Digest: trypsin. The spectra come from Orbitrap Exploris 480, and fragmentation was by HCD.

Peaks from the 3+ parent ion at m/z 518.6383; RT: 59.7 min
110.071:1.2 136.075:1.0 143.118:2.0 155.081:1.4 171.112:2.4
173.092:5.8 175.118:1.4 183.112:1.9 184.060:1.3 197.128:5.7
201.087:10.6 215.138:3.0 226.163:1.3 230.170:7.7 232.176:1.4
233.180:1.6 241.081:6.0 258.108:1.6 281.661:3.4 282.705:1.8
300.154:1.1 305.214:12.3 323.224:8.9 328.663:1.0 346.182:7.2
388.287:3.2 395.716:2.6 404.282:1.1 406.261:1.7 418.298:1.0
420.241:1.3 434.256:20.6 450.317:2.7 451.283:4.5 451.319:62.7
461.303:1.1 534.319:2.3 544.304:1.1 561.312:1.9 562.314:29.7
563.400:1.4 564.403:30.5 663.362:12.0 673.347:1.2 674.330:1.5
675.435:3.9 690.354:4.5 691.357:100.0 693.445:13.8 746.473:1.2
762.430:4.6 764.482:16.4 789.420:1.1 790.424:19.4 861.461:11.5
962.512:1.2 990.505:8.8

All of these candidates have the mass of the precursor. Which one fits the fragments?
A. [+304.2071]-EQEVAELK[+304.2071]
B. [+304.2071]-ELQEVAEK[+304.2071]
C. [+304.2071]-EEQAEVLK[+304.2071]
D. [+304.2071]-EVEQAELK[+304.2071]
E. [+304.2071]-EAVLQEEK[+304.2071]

Answer: A
Matching b and y ions: 12 for A, 3 for B, 7 for C, 10 for D and 3 for E.

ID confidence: 99%
Peaks accounted for: {"b3+": 691.36, "y1+": 451.32, "y2+": 564.40, "b2+": 562.31, "b1+": 434.26, "b4+": 790.42, "y4+": 764.48, "y3+": 693.45, "cleaved tag": 305.21, "a3+": 663.36, "b5+": 861.46, "AE internal": 201.09, "b6+": 990.51, "AE-CO internal": 173.09, "a4+": 762.43, "y3-H2O+": 675.44, "VA internal": 171.11, "a2+": 534.32, "VA-CO internal": 143.12, "y2++": 282.71, "a1+": 406.26, "QE internal": 258.11, "b3-NH3+": 674.33, "y1++": 226.16, "a6+": 962.51, "y4-H2O+": 746.47, "b3-H2O+": 673.35, "b2-H2O+": 544.30, "EVA internal": 300.15}